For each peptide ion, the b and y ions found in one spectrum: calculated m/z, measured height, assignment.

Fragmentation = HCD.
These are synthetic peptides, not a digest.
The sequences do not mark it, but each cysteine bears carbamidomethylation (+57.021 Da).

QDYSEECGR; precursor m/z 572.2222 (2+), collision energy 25
m/z:175.119 | y:34 | id:y1
m/z:232.140 | y:231 | id:y2
m/z:244.093 | y:399 | id:b2
m/z:325.632 | y:16 | id:y5(2+)
m/z:369.148 | y:140 | id:y6(2+)
m/z:392.171 | y:502 | id:y3
m/z:407.156 | y:188 | id:b3
m/z:450.679 | y:236 | id:y7(2+)
m/z:494.188 | y:34 | id:b4
m/z:508.193 | y:15 | id:y8(2+)
m/z:521.214 | y:943 | id:y4
m/z:623.231 | y:22 | id:b5
m/z:650.256 | y:657 | id:y5
m/z:737.288 | y:999 | id:y6
m/z:752.273 | y:28 | id:b6
m/z:900.352 | y:642 | id:y7
m/z:1015.379 | y:173 | id:y8

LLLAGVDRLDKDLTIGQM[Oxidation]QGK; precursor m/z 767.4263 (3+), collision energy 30
m/z:147.113 | y:48 | id:y1
m/z:204.134 | y:47 | id:y2
m/z:227.175 | y:999 | id:b2
m/z:332.193 | y:52 | id:y3
m/z:340.259 | y:277 | id:b3
m/z:411.297 | y:61 | id:b4
m/z:479.228 | y:65 | id:y4
m/z:496.266 | y:14 | id:y9(2+)
m/z:607.287 | y:40 | id:y5
m/z:617.827 | y:53 | id:y11(2+)
m/z:655.377 | y:190 | id:b12(2+)
m/z:664.308 | y:406 | id:y6
m/z:711.919 | y:84 | id:b13(2+)
m/z:762.443 | y:57 | id:b14(2+)
m/z:777.392 | y:222 | id:y7
m/z:809.933 | y:73 | id:y14(2+)
m/z:818.985 | y:19 | id:b15(2+)
m/z:867.446 | y:45 | id:y15(2+)
m/z:878.440 | y:195 | id:y8
m/z:916.980 | y:64 | id:y16(2+)
m/z:945.491 | y:450 | id:y17(2+)
m/z:981.010 | y:573 | id:y18(2+)
m/z:991.524 | y:103 | id:y9
m/z:1037.552 | y:747 | id:y19(2+)
m/z:1066.625 | y:76 | id:b10
m/z:1094.094 | y:84 | id:y20(2+)
m/z:1106.551 | y:58 | id:y10
m/z:1194.720 | y:23 | id:b11
m/z:1234.646 | y:42 | id:y11

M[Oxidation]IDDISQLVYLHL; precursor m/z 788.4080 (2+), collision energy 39
m/z:132.102 | y:7 | id:y1
m/z:261.127 | y:223 | id:b2
m/z:269.161 | y:999 | id:y2
m/z:376.154 | y:123 | id:b3
m/z:382.245 | y:190 | id:y3
m/z:491.181 | y:271 | id:b4
m/z:545.308 | y:196 | id:y4
m/z:604.265 | y:29 | id:b5
m/z:644.377 | y:84 | id:y5
m/z:757.461 | y:37 | id:y6
m/z:885.519 | y:11 | id:y7
m/z:972.551 | y:53 | id:y8
m/z:1085.635 | y:11 | id:y9
m/z:1200.662 | y:9 | id:y10
m/z:1315.689 | y:21 | id:y11

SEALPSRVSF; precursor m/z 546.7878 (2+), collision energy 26
m/z:166.086 | y:18 | id:y1
m/z:217.082 | y:217 | id:b2
m/z:253.118 | y:24 | id:y2
m/z:288.119 | y:660 | id:b3
m/z:346.690 | y:80 | id:y6(2+)
m/z:352.187 | y:2 | id:y3
m/z:371.198 | y:3 | id:b7(2+)
m/z:401.203 | y:125 | id:b4
m/z:403.232 | y:28 | id:y7(2+)
m/z:420.732 | y:4 | id:b8(2+)
m/z:438.751 | y:2 | id:y8(2+)
m/z:464.248 | y:6 | id:b9(2+)
m/z:498.256 | y:3 | id:b5
m/z:503.272 | y:2 | id:y9(2+)
m/z:508.288 | y:5 | id:y4
m/z:595.320 | y:19 | id:y5
m/z:692.373 | y:999 | id:y6
m/z:741.389 | y:8 | id:b7
m/z:805.457 | y:81 | id:y7
m/z:840.457 | y:21 | id:b8
m/z:876.494 | y:151 | id:y8
m/z:927.489 | y:14 | id:b9
m/z:1005.536 | y:1 | id:y9

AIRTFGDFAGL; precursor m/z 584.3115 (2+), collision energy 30
m/z:132.102 | y:486 | id:y1
m/z:185.128 | y:23 | id:b2
m/z:189.123 | y:999 | id:y2
m/z:260.160 | y:136 | id:y3
m/z:295.176 | y:3 | id:b5(2+)
m/z:323.687 | y:3 | id:b6(2+)
m/z:341.230 | y:61 | id:b3
m/z:381.201 | y:75 | id:b7(2+)
m/z:407.229 | y:24 | id:y4
m/z:442.277 | y:28 | id:b4
m/z:454.735 | y:141 | id:b8(2+)
m/z:490.253 | y:46 | id:b9(2+)
m/z:518.764 | y:32 | id:b10(2+)
m/z:522.256 | y:7 | id:y5
m/z:579.277 | y:4 | id:y6
m/z:589.346 | y:58 | id:b5
m/z:646.367 | y:43 | id:b6
m/z:726.346 | y:6 | id:y7
m/z:761.394 | y:798 | id:b7
m/z:908.462 | y:604 | id:b8
m/z:979.500 | y:651 | id:b9
m/z:983.495 | y:47 | id:y9
m/z:1036.521 | y:381 | id:b10

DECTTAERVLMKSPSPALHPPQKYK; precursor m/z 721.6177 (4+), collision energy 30
m/z:147.113 | y:291 | id:y1
m/z:245.077 | y:272 | id:b2
m/z:310.176 | y:162 | id:y2
m/z:380.721 | y:297 | id:y6(2+)
m/z:405.107 | y:114 | id:b3
m/z:449.251 | y:66 | id:y7(2+)
m/z:482.195 | y:72 | id:b8(2+)
m/z:531.730 | y:83 | id:b9(2+)
m/z:589.838 | y:233 | id:y10(2+)
m/z:633.354 | y:72 | id:y11(2+)
m/z:663.382 | y:172 | id:y5
m/z:681.880 | y:426 | id:y12(2+)
m/z:725.396 | y:429 | id:y13(2+)
m/z:759.756 | y:97 | id:y20(3+)
m/z:760.435 | y:999 | id:y6
m/z:789.444 | y:163 | id:y14(2+)
m/z:793.439 | y:229 | id:y21(3+)
m/z:827.121 | y:322 | id:y22(3+)
m/z:853.398 | y:100 | id:b15(2+)
m/z:854.964 | y:167 | id:y15(2+)
m/z:880.465 | y:317 | id:y23(3+)
m/z:897.494 | y:97 | id:y7
m/z:993.985 | y:110 | id:b18(2+)
m/z:1306.577 | y:93 | id:b11

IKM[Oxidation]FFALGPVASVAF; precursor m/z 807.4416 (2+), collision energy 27
m/z:166.086 | y:438 | id:y1
m/z:237.123 | y:999 | id:y2
m/z:242.186 | y:149 | id:b2
m/z:336.192 | y:106 | id:y3
m/z:389.222 | y:79 | id:b3
m/z:423.224 | y:121 | id:y4
m/z:462.754 | y:40 | id:b8(2+)
m/z:494.261 | y:122 | id:y5
m/z:511.281 | y:257 | id:b9(2+)
m/z:536.290 | y:127 | id:b4
m/z:560.815 | y:308 | id:b10(2+)
m/z:593.329 | y:25 | id:y6
m/z:596.333 | y:308 | id:b11(2+)
m/z:639.849 | y:440 | id:b12(2+)
m/z:683.359 | y:311 | id:b5
m/z:689.384 | y:158 | id:b13(2+)
m/z:690.382 | y:193 | id:y7
m/z:724.902 | y:167 | id:b14(2+)
m/z:747.404 | y:337 | id:y8
m/z:754.396 | y:439 | id:b6
m/z:860.488 | y:140 | id:y9
m/z:867.480 | y:683 | id:b7
m/z:924.501 | y:311 | id:b8
m/z:931.525 | y:91 | id:y10
m/z:1021.554 | y:12 | id:b9
m/z:1078.593 | y:67 | id:y11
m/z:1120.622 | y:236 | id:b10
m/z:1191.659 | y:232 | id:b11
m/z:1278.692 | y:226 | id:b12
m/z:1377.760 | y:180 | id:b13
m/z:1448.797 | y:37 | id:b14

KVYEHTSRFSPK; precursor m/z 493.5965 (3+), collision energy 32
m/z:147.113 | y:173 | id:y1
m/z:228.171 | y:49 | id:b2
m/z:244.166 | y:356 | id:y2
m/z:329.171 | y:35 | id:b5(2+)
m/z:331.198 | y:63 | id:y3
m/z:411.727 | y:44 | id:y7(2+)
m/z:480.257 | y:500 | id:y8(2+)
m/z:520.277 | y:39 | id:b4
m/z:544.778 | y:191 | id:y9(2+)
m/z:618.312 | y:159 | id:b10(2+)
m/z:626.309 | y:999 | id:y10(2+)
m/z:666.838 | y:220 | id:b11(2+)
m/z:675.844 | y:719 | id:y11(2+)
m/z:721.399 | y:205 | id:y6
m/z:822.447 | y:395 | id:y7
m/z:959.506 | y:177 | id:y8
m/z:1088.548 | y:90 | id:y9

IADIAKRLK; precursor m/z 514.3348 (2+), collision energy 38
m/z:147.113 | y:504 | id:y1
m/z:185.128 | y:255 | id:b2
m/z:260.197 | y:112 | id:y2
m/z:300.155 | y:521 | id:b3
m/z:308.219 | y:48 | id:y5(2+)
m/z:364.761 | y:194 | id:y6(2+)
m/z:416.298 | y:188 | id:y3
m/z:422.274 | y:166 | id:y7(2+)
m/z:457.793 | y:393 | id:y8(2+)
m/z:544.393 | y:245 | id:y4
m/z:612.372 | y:41 | id:b6
m/z:615.430 | y:999 | id:y5
m/z:728.514 | y:569 | id:y6
m/z:768.473 | y:45 | id:b7
m/z:843.541 | y:816 | id:y7
m/z:914.578 | y:599 | id:y8